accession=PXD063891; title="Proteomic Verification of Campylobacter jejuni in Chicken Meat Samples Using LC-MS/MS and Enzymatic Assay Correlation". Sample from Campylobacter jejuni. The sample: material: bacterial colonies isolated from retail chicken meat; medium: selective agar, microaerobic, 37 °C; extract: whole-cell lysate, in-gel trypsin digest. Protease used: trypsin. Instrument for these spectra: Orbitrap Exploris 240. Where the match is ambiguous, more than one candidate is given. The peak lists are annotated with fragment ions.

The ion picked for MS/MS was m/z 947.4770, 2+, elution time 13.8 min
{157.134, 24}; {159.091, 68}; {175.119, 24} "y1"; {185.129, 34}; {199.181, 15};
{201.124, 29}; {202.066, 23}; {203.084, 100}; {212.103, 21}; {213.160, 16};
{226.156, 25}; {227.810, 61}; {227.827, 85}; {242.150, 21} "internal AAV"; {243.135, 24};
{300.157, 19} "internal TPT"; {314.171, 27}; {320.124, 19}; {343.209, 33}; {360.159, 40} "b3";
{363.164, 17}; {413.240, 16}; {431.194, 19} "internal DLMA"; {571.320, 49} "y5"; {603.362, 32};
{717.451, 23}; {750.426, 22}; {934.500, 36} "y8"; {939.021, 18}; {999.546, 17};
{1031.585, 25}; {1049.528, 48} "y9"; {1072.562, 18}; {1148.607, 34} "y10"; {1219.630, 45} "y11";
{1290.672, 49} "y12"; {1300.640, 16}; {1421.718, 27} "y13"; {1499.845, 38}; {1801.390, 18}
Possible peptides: {"IMDLMAAVDSYIPTPTR": 0.99}
Mods: none
Elemental formula: C83H136N20O26S2
Precursor error: +1.0 ppm
Explained intensity: 32%
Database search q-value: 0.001
Species: Campylobacter jejuni
Observed mass: 1892.939 Da